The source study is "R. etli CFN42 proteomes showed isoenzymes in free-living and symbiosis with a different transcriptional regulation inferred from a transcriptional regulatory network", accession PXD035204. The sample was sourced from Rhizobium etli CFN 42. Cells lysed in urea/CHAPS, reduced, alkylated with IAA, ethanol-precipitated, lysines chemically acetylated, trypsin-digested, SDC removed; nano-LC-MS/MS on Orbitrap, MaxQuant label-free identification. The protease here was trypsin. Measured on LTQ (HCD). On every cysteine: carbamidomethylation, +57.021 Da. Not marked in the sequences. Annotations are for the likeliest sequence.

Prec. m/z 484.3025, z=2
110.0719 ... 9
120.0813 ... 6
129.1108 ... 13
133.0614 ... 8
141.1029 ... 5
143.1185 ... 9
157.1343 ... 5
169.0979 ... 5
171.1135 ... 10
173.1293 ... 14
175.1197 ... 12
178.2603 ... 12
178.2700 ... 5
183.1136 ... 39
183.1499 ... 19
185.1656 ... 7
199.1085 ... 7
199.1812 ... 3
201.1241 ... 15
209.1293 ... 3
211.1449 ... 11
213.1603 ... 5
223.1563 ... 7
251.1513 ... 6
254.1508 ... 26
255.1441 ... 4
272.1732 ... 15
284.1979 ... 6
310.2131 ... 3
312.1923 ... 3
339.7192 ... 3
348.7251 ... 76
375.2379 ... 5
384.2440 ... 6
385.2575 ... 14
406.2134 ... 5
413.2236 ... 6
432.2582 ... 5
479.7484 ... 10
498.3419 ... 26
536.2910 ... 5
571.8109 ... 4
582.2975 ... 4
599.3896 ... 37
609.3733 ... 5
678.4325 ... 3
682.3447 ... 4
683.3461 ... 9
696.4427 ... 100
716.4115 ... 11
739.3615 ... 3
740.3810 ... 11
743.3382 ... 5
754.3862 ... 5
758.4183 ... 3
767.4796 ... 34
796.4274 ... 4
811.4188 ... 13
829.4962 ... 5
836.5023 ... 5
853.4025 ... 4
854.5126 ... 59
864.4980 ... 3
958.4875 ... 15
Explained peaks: y1 (175.1197); y2 (272.1732); y3 (385.2575); y4 (498.3419); y5 (599.3896); y6^2 (348.7251); y7 (767.4796); y7^2 (384.2440); y8 (854.5126); b2 (201.1241); y2-NH3 (255.1441); y6-H2O (678.4325); y6-H2O^2 (339.7192); y7-H2O^2 (375.2379); y8-H2O (836.5023); b2-H2O (183.1136); b3-H2O (254.1508); a2 (173.1293); AP-CO internal (141.1029); AP internal (169.0979); PT-CO internal (171.1135); IP-CO internal (183.1499); PT internal (199.1085); IP internal (211.1449); PTL internal (312.1923)
Best match: ISAPTLIPR
Match probability: 99%
Modifications: none; Chemical formula: C44H78N12O12; Cleavages seen: 8 of 8; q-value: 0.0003; Protein: Probable transcriptional regulator protein, LacI family (RHE_CH03150, Q2K5H0); Protein's organism: Rhizobium etli; Neutral mass: 966.590 Da; Order taken from the database: none